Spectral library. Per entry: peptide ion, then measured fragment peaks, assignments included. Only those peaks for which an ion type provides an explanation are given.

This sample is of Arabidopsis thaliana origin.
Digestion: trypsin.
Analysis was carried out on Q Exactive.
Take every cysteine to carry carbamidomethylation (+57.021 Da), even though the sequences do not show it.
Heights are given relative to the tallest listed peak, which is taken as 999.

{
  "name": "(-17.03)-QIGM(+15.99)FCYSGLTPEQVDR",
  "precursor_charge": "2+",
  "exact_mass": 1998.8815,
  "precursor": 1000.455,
  "mz": [120.082, 136.076, 175.120, 205.065, 227.104, 282.146, 290.148, 308.108, 389.221, 429.183, 517.276, 548.258, 576.253, 672.281, 726.349, 736.284, 743.373, 844.422, 957.503, 1014.527, 1083.540, 1101.559, 1264.627, 1424.649],
  "intensity": [54, 55, 218, 40, 38, 45, 101, 39, 68, 733, 125, 256, 284, 40, 57, 110, 999, 399, 70, 296, 33, 450, 278, 178],
  "label": ["imm F", "imm Y", "y1", "GM(+15.99) internal", "PE internal", "b3", "y2", "FC internal", "y3", "b4", "y4", "a5", "b5", "b6-CH4SO", "y6-NH3", "b6", "y6", "y7", "y8", "y9", "y10-H2O", "y10", "y11", "y12"]
}
Confidence: 99%